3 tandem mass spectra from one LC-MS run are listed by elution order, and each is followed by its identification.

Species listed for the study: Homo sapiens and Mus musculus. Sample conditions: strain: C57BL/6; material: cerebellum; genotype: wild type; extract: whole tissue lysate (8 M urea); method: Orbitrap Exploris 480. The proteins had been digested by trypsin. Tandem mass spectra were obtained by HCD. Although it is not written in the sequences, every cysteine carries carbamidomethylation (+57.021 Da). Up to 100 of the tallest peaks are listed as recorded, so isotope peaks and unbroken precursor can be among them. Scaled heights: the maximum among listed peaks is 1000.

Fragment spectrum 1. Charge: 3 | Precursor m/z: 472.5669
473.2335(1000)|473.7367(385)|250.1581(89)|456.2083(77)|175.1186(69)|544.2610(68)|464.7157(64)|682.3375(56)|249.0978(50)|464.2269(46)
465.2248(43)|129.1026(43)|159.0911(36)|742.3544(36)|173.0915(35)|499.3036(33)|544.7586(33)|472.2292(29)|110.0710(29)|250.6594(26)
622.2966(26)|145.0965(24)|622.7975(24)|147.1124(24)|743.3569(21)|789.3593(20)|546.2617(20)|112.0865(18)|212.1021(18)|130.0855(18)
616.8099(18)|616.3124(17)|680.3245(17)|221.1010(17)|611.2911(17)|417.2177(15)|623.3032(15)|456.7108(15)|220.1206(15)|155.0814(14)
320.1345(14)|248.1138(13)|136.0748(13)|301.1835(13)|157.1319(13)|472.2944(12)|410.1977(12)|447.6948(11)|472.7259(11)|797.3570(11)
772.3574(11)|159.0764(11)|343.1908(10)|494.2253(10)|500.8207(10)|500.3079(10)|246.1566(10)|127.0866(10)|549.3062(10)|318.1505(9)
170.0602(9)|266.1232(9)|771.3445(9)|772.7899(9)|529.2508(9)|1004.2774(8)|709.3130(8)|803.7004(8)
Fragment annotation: immonium R-NH3 (112.0865); a2 (145.0965); b2-H2O (155.0814); b2 (173.0915); y1 (175.1186); b3-H2O (212.1021); y2 (246.1566); y4++ (250.1581); y4++ iso1 (250.6594); y6++ (343.1908); y4 (499.3036); y4 iso1 (500.3079); y10++ (544.2610); y10++ iso1 (544.7586); y12++ (622.2966); y12++ iso1 (622.7975); y12++ iso2 (623.3032)
Proposed sequence: ATGVSAEDADPRAR
Assignment confidence: 0.90
Explained intensity: 18%; Measured neutral mass: 1414.679 Da

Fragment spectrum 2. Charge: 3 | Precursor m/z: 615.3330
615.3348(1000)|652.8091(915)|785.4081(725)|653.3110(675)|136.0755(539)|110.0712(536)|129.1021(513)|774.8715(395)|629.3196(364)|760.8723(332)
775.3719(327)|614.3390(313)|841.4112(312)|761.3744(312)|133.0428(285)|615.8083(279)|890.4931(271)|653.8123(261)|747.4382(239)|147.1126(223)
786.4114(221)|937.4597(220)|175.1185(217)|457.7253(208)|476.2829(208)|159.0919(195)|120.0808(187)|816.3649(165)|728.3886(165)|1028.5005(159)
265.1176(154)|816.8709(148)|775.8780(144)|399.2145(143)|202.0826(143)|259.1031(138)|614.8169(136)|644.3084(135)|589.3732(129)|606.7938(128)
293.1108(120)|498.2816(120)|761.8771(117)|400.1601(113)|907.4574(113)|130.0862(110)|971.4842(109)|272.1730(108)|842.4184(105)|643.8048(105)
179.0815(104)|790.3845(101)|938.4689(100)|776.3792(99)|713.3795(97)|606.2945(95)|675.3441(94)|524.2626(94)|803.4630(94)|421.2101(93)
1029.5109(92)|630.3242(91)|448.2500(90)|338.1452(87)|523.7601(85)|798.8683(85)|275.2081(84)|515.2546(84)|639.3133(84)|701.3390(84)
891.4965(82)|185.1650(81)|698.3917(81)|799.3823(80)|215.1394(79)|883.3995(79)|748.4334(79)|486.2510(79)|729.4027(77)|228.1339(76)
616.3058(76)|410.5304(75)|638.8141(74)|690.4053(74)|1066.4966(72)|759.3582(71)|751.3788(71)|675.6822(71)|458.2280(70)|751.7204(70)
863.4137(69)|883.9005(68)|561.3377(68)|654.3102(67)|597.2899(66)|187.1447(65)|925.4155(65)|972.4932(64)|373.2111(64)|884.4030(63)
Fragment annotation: y1-H2O (129.1021); y1-NH3 (130.0862); y1 (147.1126); y2 (275.2081); y3-NH3 (373.2111); b7++ (421.2101); parent+++ (615.3348); b14++ (785.4081); y7 (803.4630); b7 (841.4112); b7 iso1 (842.4184); y8 (890.4931); y8 iso1 (891.4965); b8-NH3 (937.4597); b8-NH3 iso1 (938.4689)
Proposed sequence: QARLENELSTALQDKK
Assignment confidence: 0.90
Explained intensity: 23%; Measured neutral mass: 1842.977 Da

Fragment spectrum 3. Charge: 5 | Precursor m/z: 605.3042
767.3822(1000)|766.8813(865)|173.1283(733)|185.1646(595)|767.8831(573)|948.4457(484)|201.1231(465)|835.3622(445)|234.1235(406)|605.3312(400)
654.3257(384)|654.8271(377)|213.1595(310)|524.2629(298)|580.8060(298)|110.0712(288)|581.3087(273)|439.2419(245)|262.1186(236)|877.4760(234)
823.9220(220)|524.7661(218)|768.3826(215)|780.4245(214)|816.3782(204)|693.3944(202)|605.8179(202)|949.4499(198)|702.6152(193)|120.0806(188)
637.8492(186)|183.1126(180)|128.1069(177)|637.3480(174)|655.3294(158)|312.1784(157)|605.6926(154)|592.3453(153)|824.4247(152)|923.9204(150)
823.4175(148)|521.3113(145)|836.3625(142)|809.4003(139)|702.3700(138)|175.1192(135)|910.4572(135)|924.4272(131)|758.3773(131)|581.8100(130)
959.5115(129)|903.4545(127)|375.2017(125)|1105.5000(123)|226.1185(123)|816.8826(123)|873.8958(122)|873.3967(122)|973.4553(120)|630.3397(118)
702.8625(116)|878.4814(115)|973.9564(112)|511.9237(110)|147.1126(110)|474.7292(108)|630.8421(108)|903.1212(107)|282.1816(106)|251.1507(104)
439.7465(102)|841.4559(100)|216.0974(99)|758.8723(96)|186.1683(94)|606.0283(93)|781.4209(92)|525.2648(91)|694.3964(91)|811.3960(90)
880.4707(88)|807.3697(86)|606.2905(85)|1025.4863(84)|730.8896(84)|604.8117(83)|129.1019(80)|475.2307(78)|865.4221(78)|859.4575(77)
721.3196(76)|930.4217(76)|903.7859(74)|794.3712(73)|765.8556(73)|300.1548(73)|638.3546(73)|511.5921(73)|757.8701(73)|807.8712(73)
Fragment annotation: immonium H (110.0712); immonium F (120.0806); y1-H2O (129.1019); y1 (147.1126); a2 (173.1283); b2-H2O (183.1126); b2 (201.1231); b3-H2O (282.1816); int(FQV) (375.2017); y8++ (439.2419); y8++ iso1 (439.7465); y4 (521.3113); y5 (592.3453); y6 (693.3944); y6 iso1 (694.3964); y7 (780.4245); y7 iso1 (781.4209); y8 (877.4760); y8 iso1 (878.4814)
Proposed sequence: VTVTNPDTGRYVHKDETMTPSTAFQVK
Assignment confidence: 0.90
Explained intensity: 21%; Measured neutral mass: 3021.485 Da